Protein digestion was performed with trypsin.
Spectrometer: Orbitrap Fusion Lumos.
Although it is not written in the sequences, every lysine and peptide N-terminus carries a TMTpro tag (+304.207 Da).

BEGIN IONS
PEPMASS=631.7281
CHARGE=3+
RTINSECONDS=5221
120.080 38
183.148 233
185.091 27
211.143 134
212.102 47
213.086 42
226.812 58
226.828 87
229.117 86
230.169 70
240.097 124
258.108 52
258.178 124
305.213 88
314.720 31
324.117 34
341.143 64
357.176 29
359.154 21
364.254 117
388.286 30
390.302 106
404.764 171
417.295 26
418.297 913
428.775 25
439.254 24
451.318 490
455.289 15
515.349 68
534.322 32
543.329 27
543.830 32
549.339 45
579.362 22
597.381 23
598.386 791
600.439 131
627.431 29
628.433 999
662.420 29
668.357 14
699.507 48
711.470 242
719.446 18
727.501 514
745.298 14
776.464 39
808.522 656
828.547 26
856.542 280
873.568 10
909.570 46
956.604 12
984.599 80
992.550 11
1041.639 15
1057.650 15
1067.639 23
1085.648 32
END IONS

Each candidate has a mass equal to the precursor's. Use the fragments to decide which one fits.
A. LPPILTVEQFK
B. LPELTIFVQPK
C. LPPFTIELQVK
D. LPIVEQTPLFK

Answer D: LPIVEQTPLFK.

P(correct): 0.99
Marked peaks: [(451.318, "y1"), (598.386, "y2"), (711.470, "y3"), (808.522, "y4"), (404.764, "y4++"), (909.570, "y5"), (455.289, "y5++"), (418.297, "b1"), (515.349, "b2"), (628.433, "b3"), (727.501, "b4"), (856.542, "b5"), (984.599, "b6"), (1085.648, "b7"), (1067.639, "b7-H2O"), (390.302, "a1"), (600.439, "a3"), (699.507, "a4"), (828.547, "a5"), (956.604, "a6"), (1057.650, "a7"), (183.148, "internal PI-CO"), (211.143, "internal PI"), (229.117, "internal VE"), (240.097, "internal EQ-H2O"), (258.108, "internal EQ"), (341.143, "internal EQT-H2O"), (357.176, "internal VEQ"), (359.154, "internal EQT"), (439.254, "internal PIVE"), (668.357, "internal PIVEQT"), (120.080, "immonium F"), (305.213, "whole tag")]